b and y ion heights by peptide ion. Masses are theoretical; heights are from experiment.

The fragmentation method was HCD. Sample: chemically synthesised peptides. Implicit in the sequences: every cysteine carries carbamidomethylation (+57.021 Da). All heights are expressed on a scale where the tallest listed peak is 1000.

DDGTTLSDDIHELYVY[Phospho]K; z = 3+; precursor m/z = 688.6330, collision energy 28
{147.113, 170} <y1>
{231.061, 380} <b2>
{288.083, 220} <b3>
{389.130, 140} <b4>
{390.142, 360} <y2>
{489.211, 160} <y3>
{516.234, 180} <y7++>
{572.776, 180} <y8++>
{630.289, 130} <y9++>
{652.274, 250} <y4>
{687.802, 150} <y10++>
{731.319, 1000} <y11++>
{765.358, 190} <y5>
{787.861, 620} <y12++>
{838.384, 740} <y13++>
{888.908, 60} <y14++>
{894.401, 150} <y6>
{917.419, 170} <y15++>
{1031.460, 210} <y7>
{1144.544, 70} <y8>
{1461.630, 140} <y11>

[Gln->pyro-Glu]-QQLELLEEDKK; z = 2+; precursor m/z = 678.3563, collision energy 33
{147.113, 120} <y1>
{240.098, 730} <b2>
{275.208, 460} <y2>
{353.182, 1000} <b3>
{381.206, 10} <y6++>
{390.235, 190} <y3>
{437.748, 40} <y7++>
{482.225, 680} <b4>
{519.277, 270} <y4>
{558.811, 130} <y9++>
{595.309, 200} <b5>
{648.320, 550} <y5>
{708.393, 50} <b6>
{761.404, 860} <y6>
{874.488, 770} <y7>
{1003.531, 450} <y8>
{1116.615, 140} <y9>

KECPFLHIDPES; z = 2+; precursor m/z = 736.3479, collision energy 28
{235.092, 40} <y2>
{258.145, 50} <b2>
{332.145, 1000} <y3>
{418.175, 130} <b3>
{447.172, 230} <y4>
{456.723, 160} <b7++>
{513.266, 40} <b8++>
{560.256, 20} <y5>
{570.779, 460} <b9++>
{607.779, 20} <y10++>
{619.305, 60} <b10++>
{662.297, 40} <b5>
{683.827, 280} <b11++>
{697.315, 170} <y6>
{775.381, 190} <b6>
{810.399, 30} <y7>
{912.440, 180} <b7>
{957.468, 10} <y8>
{1025.524, 220} <b8>
{1054.520, 130} <y9>
{1140.551, 540} <b9>
{1214.551, 70} <y10>
{1343.594, 30} <y11>

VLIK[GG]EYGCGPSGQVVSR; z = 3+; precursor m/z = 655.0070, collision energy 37
{175.119, 260} <y1>
{213.160, 600} <b2>
{262.151, 360} <y2>
{361.219, 410} <y3>
{415.230, 170} <y8++>
{460.288, 370} <y4>
{588.346, 210} <y5>
{645.368, 690} <y6>
{732.400, 850} <y7>
{829.453, 830} <y8>
{886.474, 1000} <y9>
{1046.505, 310} <y10>
{1103.526, 630} <y11>
{1266.590, 520} <y12>
{1395.632, 470} <y13>

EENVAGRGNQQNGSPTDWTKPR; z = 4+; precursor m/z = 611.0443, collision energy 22
{259.092, 61} <b2>
{373.135, 41} <b3>
{472.204, 41} <b4>
{500.764, 102} <y8++>
{544.280, 41} <y9++>
{572.791, 122} <y10++>
{629.812, 204} <y11++>
{633.645, 306} <y17+++>
{657.324, 1000} <y18+++>
{690.347, 102} <y19+++>
{693.842, 61} <y12++>
{728.362, 224} <y20+++>
{1000.521, 41} <y8>

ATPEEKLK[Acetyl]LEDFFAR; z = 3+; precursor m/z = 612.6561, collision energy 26
{173.092, 182} <b2>
{175.119, 23} <y1>
{393.224, 23} <y3>
{540.293, 114} <y4>
{654.869, 45} <y10++>
{655.320, 91} <y5>
{656.325, 23} <b6>
{719.390, 136} <y11++>
{783.912, 159} <y12++>
{832.438, 1000} <y13++>
{897.446, 114} <y7>
{1067.552, 45} <y8>
{1180.636, 45} <y9>
{1181.641, 23} <b10>

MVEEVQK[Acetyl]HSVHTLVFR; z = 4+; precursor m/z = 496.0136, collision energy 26
{175.119, 30} <y1>
{231.116, 190} <b2>
{421.256, 60} <y3>
{465.261, 30} <y11+++>
{479.777, 90} <y8++>
{498.284, 140} <y12+++>
{534.340, 20} <y4>
{541.298, 140} <y13+++>
{548.307, 130} <y9++>
{584.313, 1000} <y14+++>
{617.336, 700} <y15+++>
{633.359, 110} <y10++>
{635.388, 100} <y5>
{697.389, 170} <y11++>
{746.923, 160} <y12++>
{772.446, 30} <y6>
{811.444, 180} <y13++>
{875.965, 30} <y14++>

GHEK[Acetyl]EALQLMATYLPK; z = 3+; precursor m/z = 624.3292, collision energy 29
{147.113, 110} <y1>
{195.088, 30} <b2>
{244.166, 620} <y2>
{312.143, 30} <b5++>
{347.661, 350} <b6++>
{357.250, 140} <y3>
{404.203, 360} <b7++>
{412.223, 110} <y7++>
{468.233, 330} <b8++>
{494.236, 50} <b4>
{520.313, 80} <y4>
{524.775, 270} <b9++>
{590.295, 30} <b10++>
{621.361, 310} <y5>
{623.278, 220} <b5>
{624.855, 150} <y11++>
{692.398, 740} <y6>
{694.315, 1000} <b6>
{807.400, 590} <b7>
{823.438, 790} <y7>
{935.458, 660} <b8>
{936.522, 600} <y8>
{1048.542, 270} <b9>
{1064.581, 160} <y9>

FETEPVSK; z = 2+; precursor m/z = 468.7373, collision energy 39
{147.113, 90} <y1>
{234.145, 740} <y2>
{277.118, 180} <b2>
{333.213, 100} <y3>
{378.166, 20} <b3>
{430.266, 1000} <y4>
{559.309, 40} <y5>
{660.356, 170} <y6>
{789.399, 70} <y7>

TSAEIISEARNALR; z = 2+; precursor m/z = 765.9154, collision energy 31
{175.119, 1000} <y1>
{189.087, 120} <b2>
{260.124, 100} <b3>
{288.203, 40} <y2>
{389.167, 740} <b4>
{473.283, 130} <y4>
{502.251, 350} <b5>
{515.294, 110} <y9++>
{571.836, 550} <y10++>
{615.335, 70} <b6>
{622.318, 40} <b12++>
{671.875, 150} <y12++>
{700.421, 240} <y6>
{702.367, 40} <b7>
{715.392, 100} <y13++>
{916.496, 150} <y8>
{1029.580, 170} <y9>
{1243.628, 60} <b12>
{1356.712, 440} <b13>